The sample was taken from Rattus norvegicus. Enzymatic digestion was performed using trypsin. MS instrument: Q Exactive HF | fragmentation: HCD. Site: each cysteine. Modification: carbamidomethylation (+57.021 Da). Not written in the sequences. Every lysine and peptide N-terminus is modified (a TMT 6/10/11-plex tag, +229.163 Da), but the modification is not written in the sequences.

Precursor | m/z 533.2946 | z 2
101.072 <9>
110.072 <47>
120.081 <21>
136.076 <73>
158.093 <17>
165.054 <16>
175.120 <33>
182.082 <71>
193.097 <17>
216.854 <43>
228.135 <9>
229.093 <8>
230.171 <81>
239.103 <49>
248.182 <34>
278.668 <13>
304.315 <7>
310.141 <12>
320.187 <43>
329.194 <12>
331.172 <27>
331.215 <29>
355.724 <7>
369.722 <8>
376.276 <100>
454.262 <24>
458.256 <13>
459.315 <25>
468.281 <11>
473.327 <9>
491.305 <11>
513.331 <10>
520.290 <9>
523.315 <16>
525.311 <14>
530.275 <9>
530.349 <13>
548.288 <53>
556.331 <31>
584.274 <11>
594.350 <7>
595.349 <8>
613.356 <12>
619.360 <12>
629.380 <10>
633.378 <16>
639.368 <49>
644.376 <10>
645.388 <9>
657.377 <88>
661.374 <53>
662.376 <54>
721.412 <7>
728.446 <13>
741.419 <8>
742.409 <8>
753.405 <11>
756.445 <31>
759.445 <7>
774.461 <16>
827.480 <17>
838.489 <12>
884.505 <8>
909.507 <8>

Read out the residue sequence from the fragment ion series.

At charge 2+, a precursor m/z of 533.2946 gives a neutral mass of 1064.575 Da.

y-ion ladder, read starting at the C-terminus, from H2O plus a proton (19.018):
y1 182.082: +163.064 = Y
y2 239.103: +57.021 = G
y3 310.141: +71.038 = A
How far from the last y ion to MH+? 755.44 = a gap, not read here

Reading the b ions from the N-terminus, with a proton (1.007) as the start:
b1 331.215: +330.208 = T with the terminal +229.16
b3 556.331: +225.116 = possibly P + Q
b4 657.377: +101.046 = T
b5 756.445: +99.068 = V
b6 827.480: +71.035 = A
b7 884.505: +57.025 = G
Step from the final b ion to the whole peptide (MH+ - H2O): 163.07 = Y

Result: T[gap 225.116]TVAGY, incomplete where a mass is shown.

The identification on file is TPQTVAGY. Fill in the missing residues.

Gap 225.116 -> PQ (225.111)
Its calculated mass is 1064.571 Da, and the precursor gives 1064.575.

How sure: very high, 99%
Peak assignments: {"imm(Q)": 101.072, "imm(Y)": 136.076, "y1+": 182.082, "internal-VAG": 228.135, "intact tag": 230.171, "y2+": 239.103, "y3+": 310.141, "b1+": 331.215, "b3+": 556.331, "a4+": 629.380, "b4-H2O+": 639.368, "b4+": 657.377, "b5+": 756.445, "b6+": 827.480, "b7+": 884.505}